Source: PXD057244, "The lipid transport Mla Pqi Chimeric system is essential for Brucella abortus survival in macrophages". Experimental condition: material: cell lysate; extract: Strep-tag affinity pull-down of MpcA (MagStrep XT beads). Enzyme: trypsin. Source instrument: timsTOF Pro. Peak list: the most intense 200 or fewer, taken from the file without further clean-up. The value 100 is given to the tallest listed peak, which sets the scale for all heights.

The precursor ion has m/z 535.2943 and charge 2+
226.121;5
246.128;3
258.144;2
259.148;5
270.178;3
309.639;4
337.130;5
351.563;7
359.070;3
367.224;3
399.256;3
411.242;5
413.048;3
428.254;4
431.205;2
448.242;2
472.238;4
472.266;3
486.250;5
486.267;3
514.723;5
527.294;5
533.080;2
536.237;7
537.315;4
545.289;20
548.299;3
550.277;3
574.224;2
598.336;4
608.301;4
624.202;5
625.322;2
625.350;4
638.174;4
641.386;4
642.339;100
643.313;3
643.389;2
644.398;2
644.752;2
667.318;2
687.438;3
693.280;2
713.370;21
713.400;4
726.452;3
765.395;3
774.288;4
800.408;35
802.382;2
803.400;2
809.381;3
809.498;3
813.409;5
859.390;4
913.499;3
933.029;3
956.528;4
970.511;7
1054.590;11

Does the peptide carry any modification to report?
Yes, it is modified: carbamidomethylation on C8.

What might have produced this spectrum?
* VGISAPPC[+57.0215]LR (very high)

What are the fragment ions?
int GIS at 258.144, b3 at 270.178, b5 at 428.254, y3-NH3 at 431.205, y3 at 448.242, y4 at 545.289, y5-NH3 at 625.322, y5 at 642.339, y6 at 713.370, y7 at 800.408, y8 at 913.499, y9 at 970.511

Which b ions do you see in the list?
b3 and b5.

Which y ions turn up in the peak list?
y3, y4, y5, y6, y7, y8 and y9.

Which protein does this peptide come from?
Lrp-1, leucine-responsive regulatory protein (lrp-1, Q57C11), residues 33 to 42.